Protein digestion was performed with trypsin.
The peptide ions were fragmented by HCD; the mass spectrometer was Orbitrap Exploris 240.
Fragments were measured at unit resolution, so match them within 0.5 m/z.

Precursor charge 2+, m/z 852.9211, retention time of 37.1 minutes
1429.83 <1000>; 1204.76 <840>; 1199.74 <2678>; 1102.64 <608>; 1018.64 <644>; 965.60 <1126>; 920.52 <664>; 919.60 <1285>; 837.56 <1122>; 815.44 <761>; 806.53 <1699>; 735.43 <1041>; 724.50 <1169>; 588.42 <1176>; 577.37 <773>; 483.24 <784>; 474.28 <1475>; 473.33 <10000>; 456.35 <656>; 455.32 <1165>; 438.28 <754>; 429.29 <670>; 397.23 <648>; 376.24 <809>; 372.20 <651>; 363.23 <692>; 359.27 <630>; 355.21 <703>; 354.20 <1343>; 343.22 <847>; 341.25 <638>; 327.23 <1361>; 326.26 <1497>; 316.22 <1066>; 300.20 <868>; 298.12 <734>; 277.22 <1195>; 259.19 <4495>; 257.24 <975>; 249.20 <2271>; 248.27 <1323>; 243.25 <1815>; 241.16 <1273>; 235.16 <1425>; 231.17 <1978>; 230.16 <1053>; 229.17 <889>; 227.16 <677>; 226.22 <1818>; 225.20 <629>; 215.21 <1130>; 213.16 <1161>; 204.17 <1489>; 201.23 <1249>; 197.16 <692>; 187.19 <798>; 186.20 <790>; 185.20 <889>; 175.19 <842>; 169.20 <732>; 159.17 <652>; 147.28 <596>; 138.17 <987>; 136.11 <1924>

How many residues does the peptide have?
The peptide is 15 residues long.

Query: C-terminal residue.
That is lysine (K).

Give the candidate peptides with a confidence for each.
EEIEGEVLAFDPQTK (firm, 99%)

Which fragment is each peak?
147.28: y1 | 248.27: y2 | 376.24: y3 | 473.33: y4 | 588.42: y5 | 735.43: y6 | 806.53: y7 | 919.60: y8 | 1018.64: y9 | 1204.76: y11 | 259.19: b2 | 372.20: b3 | 230.16: y2-H2O | 359.27: y3-NH3 | 455.32: y4-H2O | 1429.83: y13-NH3 | 241.16: b2-H2O | 354.20: b3-H2O | 483.24: b4-H2O | 231.17: a2 | 474.28: y4 isotope | 920.52: y8 isotope

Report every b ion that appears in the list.
b2 and b3.

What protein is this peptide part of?
Protein LSM12 homolog isoform X1 (LOC408457, A0A7M7R680), residues 22 to 36.

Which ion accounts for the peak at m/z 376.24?
It is y3 at m/z 376.24: the last 3 residues (QTK), charge 1+.

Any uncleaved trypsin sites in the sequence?
Count: 0.